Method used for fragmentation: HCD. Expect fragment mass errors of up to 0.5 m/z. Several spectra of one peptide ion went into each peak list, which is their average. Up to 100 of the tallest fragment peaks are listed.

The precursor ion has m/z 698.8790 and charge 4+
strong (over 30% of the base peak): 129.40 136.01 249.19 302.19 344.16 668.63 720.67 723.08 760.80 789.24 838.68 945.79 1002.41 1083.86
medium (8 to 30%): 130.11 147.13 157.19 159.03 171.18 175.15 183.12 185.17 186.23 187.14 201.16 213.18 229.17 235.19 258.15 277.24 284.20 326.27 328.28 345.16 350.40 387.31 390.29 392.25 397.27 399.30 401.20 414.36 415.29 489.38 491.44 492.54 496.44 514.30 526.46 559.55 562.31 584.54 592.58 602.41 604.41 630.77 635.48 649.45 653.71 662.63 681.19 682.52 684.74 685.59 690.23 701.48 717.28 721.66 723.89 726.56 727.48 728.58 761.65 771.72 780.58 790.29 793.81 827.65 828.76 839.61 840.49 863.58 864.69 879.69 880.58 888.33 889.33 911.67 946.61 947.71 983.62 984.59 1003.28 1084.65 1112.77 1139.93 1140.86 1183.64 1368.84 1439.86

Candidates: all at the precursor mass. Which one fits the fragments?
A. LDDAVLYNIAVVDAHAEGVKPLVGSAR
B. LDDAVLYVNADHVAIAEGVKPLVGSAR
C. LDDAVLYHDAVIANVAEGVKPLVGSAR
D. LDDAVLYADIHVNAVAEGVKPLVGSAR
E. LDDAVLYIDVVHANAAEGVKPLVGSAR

Answer: E
Number of matched b and y ions: 28 for A, 30 for B, 27 for C, 28 for D and 37 for E.

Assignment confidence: very strong, 99%
Annotated peaks:
  136.01 Imm-Y
  157.19 y1-H2O
  175.15 y1
  201.16 a2
  229.17 b2
  344.16 b3
  350.40 y7^2
  390.29 y4
  414.36 y8^2
  415.29 b4
  489.38 y5
  514.30 b5
  592.58 y12^2 or y18^3
  602.41 y6
  668.63 y20^3
  720.67 y15^2
  723.08 y21^3
  760.80 y22^3
  789.24 y16^2
  827.65 y8
  828.76 y8+i
  838.68 y17^2
  945.79 y19^2
  983.62 y10
  984.59 y10+i
  1002.41 y20^2
  1083.86 y21^2
  1112.77 y11
  1183.64 y12
  1368.84 y14
  1439.86 y15